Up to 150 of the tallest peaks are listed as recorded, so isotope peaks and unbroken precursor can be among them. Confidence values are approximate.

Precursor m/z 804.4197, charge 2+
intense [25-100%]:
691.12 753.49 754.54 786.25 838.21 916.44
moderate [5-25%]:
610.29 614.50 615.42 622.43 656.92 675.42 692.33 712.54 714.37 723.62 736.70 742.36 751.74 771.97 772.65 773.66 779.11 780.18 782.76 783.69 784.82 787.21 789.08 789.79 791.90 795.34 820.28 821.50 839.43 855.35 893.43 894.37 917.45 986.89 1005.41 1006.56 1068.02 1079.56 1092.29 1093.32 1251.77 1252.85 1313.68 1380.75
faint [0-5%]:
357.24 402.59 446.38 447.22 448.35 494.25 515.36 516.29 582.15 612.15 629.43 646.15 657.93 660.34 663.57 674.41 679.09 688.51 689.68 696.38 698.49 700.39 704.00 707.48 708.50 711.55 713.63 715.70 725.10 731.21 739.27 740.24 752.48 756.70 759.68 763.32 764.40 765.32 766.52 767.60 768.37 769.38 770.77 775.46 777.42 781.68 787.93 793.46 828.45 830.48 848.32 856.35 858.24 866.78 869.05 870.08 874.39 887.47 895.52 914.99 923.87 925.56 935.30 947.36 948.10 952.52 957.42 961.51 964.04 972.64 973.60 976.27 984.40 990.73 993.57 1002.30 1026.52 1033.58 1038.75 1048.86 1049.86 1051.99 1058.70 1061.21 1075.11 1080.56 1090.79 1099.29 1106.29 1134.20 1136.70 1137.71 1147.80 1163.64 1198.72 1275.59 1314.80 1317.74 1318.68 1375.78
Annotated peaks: 357.24 [b3] | 446.38 [y4] | 675.42 [b6-NH3] | 691.12 [y12++] | 753.49 [y7] | 754.54 [y7 M+1] | 795.34 [precursor-H2O++] | 838.21 [b7-NH3] | 855.35 [b7] | 856.35 [b7 M+1] | 916.44 [y8] | 917.45 [y8 M+1] | 1079.56 [y9] | 1080.56 [y9 M+1] | 1136.70 [y10] | 1137.71 [y10 M+1] | 1251.77 [y11] | 1252.85 [y11 M+1] | 1275.59 [b11] | 1380.75 [y12]
Peptide call: LNEN(deam)GYYPPILVSK
Confidence: 0.98
Mods: deamidation on N4 | Calculated monoisotopic mass: 1606.8243 Da | Precursor mass error: +0.4 ppm | Intensity explained: 38% | Backbone bonds with an ion: 8 of 13 | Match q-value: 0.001 | Measured neutral mass: 1606.825 Da

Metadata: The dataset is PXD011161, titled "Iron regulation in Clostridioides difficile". Material from Clostridioides difficile 050-P50-2011 was analysed. Protease used: trypsin. Fragment spectra were generated by CID and measured on LTQ Orbitrap Elite. Fragment m/z values are accurate only to about 0.5.